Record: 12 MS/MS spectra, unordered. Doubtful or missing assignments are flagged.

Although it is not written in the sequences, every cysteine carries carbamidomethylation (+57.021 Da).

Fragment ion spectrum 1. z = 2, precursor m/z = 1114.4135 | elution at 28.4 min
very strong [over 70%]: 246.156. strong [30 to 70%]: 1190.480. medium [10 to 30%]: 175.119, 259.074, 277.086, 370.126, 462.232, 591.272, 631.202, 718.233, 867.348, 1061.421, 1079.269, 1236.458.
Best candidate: (pyro)-QEEM(ox)NSQQEEEEM(ox)ETDAR
Estimated probability: 90%
Other contenders: none
Error: -1.8 ppm; Bond coverage: 8 of 17; Observed mass: 2226.812 Da
Assigned peaks:
y_1	175.119
y_2	246.156
internal EM(ox)-H2O	259.074
internal EM(ox)	277.086
b_3	370.126
y_4	462.232
y_5	591.272
b_5	631.202
b_6	718.233
y_7	867.348
y_10-CH4SO	1190.480
y_10-H2O	1236.458

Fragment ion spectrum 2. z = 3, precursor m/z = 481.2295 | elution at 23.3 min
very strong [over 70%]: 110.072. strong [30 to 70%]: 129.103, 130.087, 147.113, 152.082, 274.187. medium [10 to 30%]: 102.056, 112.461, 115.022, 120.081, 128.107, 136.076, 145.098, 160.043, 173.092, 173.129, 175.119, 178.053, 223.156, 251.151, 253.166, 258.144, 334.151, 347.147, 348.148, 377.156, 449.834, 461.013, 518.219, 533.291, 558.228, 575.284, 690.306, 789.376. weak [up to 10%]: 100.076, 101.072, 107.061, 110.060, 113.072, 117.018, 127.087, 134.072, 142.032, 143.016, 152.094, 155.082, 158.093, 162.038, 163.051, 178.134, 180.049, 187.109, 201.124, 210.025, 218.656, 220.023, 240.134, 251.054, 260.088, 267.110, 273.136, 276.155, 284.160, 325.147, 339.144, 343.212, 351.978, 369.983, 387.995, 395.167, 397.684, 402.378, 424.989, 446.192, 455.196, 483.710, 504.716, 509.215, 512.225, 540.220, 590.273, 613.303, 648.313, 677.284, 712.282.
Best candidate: unidentified
Observed mass: 1440.667 Da

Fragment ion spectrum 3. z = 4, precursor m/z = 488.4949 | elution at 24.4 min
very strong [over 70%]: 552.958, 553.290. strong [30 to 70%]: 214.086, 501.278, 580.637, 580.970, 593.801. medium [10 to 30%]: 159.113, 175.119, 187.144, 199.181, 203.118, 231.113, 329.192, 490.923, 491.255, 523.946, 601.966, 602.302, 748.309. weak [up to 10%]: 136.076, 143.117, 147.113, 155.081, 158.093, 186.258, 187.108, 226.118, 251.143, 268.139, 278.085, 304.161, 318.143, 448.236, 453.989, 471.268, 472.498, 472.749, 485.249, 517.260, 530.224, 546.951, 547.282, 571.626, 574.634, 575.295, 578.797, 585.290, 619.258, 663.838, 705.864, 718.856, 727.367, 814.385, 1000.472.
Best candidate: unassigned
Observed mass: 1949.950 Da

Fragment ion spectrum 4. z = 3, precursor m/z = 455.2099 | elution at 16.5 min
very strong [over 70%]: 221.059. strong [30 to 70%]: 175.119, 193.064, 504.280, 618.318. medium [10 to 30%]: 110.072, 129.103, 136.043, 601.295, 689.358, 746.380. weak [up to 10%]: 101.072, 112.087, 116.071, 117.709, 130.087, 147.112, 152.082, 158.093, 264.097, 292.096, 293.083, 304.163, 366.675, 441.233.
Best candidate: no reliable match
Observed mass: 1362.608 Da

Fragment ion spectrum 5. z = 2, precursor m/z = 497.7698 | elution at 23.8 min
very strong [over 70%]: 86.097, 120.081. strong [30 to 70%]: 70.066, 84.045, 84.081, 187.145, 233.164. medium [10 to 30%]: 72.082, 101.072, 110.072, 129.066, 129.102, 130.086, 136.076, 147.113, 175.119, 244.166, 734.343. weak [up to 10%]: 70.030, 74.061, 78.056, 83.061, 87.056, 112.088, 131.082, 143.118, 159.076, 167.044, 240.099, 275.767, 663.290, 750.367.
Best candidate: no reliable match
Observed mass: 993.525 Da

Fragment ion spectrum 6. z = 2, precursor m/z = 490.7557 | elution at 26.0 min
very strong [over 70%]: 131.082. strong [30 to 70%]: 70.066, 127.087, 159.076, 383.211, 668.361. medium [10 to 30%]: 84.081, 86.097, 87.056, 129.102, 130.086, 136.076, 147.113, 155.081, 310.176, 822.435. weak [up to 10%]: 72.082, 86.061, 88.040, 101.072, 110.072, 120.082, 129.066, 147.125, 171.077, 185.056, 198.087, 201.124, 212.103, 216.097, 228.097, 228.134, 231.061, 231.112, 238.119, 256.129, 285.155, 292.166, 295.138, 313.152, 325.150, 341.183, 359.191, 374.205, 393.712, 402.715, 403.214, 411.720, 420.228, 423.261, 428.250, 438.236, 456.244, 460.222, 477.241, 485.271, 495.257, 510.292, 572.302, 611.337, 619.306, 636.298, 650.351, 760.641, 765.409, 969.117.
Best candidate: no peptide assigned
Observed mass: 979.497 Da

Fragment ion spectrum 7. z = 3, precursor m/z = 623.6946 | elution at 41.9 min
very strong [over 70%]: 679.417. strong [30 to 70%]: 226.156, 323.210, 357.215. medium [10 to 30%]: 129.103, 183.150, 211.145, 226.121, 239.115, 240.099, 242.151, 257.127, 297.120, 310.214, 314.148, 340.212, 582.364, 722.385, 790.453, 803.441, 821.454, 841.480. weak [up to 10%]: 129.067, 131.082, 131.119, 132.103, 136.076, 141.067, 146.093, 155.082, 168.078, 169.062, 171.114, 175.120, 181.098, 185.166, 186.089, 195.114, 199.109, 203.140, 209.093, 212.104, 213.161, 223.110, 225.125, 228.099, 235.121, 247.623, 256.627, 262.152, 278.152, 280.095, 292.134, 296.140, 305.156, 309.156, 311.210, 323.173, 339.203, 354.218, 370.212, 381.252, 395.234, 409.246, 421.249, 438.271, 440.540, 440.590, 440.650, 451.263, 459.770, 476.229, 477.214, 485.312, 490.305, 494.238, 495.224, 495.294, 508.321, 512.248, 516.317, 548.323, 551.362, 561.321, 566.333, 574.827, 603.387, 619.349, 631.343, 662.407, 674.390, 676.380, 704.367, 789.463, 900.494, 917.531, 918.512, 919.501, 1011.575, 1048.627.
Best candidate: unknown
Observed mass: 1868.062 Da

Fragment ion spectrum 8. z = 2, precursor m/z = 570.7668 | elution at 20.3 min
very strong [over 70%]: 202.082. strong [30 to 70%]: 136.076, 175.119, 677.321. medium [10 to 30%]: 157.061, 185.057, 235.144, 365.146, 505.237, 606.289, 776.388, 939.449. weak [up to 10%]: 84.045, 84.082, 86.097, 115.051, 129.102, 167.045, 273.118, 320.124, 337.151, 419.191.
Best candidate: no confident match
Observed mass: 1139.519 Da

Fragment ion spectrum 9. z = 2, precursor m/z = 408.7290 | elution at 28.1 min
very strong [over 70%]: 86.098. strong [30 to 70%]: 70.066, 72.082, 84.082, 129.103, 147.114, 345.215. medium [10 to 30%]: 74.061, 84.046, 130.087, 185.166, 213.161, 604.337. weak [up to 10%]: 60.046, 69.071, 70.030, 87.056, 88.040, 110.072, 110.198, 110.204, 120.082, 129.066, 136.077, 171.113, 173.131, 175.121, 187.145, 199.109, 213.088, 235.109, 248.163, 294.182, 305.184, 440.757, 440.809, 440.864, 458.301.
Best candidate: unknown
Observed mass: 815.443 Da

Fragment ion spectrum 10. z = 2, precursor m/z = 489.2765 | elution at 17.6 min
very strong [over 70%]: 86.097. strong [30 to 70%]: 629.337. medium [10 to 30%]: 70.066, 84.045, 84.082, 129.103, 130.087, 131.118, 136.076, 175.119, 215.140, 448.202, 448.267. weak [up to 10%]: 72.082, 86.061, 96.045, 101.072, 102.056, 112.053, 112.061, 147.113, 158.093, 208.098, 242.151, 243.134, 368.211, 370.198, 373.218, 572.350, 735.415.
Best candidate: IEYAKPTR
Estimated probability: 65%
Other contenders: something else - 35%
Observed mass: 976.538 Da
Assigned peaks:
Imm-P	70.066
Imm-E-H2O	84.045
Imm-K-NH3	84.082
Imm-L/I	86.097
Imm-E	102.056
Imm-Y	136.076
y_1-NH3	158.093
y_1	175.119
a_2	215.140
y_4-H2O²⁺	242.151
b_2	243.134
y_6²⁺	368.211
y_3	373.218
y_5	572.350
y_6	735.415

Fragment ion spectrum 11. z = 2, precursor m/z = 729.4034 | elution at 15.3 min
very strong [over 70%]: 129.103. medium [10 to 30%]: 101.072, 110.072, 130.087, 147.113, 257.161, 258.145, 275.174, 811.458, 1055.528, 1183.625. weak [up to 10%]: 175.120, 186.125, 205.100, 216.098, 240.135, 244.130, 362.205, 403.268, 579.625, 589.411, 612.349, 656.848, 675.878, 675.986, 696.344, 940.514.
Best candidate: unknown
Observed mass: 1456.792 Da

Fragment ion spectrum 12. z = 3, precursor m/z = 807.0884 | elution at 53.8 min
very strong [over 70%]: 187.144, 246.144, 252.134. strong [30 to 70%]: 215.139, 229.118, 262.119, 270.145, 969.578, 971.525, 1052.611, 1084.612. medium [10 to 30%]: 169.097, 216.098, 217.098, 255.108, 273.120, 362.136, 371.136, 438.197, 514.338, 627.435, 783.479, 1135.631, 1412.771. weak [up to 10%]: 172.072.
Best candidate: none found
Observed mass: 2418.243 Da

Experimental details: The sample comes from Homo sapiens. Sample details: strain: Flp-In T-REx HEK293; material: cell lysate; genotype: stable expression of EGFP-CALCOCO1; treatment: bait: EGFP-CALCOCO1; extract: GFP immunoprecipitate. The proteins underwent trypsin digestion. Which instrument and fragmentation? Q Exactive and HCD.